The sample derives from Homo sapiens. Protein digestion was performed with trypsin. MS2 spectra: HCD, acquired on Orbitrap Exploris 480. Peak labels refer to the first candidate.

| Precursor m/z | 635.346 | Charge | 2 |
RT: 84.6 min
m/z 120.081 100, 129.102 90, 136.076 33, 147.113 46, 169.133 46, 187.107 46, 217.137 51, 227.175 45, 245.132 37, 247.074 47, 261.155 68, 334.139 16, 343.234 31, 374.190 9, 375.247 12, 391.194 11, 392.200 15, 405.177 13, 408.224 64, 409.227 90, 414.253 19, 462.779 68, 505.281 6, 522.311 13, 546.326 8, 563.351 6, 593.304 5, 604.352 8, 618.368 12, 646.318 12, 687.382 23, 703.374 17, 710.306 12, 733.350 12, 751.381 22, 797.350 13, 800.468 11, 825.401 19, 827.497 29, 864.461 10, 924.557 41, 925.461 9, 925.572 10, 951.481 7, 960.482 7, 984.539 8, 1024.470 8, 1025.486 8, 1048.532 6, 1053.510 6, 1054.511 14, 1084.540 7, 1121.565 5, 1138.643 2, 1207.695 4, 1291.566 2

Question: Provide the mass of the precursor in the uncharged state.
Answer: The m/z less the proton mass (1.00728), all multiplied by 2, is 1268.677 Da.

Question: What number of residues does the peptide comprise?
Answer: 12 residues in total.

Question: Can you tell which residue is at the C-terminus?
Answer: Lysine (K).

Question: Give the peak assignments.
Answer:
y1-H2O 129.102
y9^2 462.779
y2 261.155
b2 247.074
y1 147.113
y9 924.557
y8 827.497
y8^2 414.253
y5 546.326
PPAILA internal 563.351
y11 1138.643

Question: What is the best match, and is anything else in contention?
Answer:
* MDVPPAILATNK 99%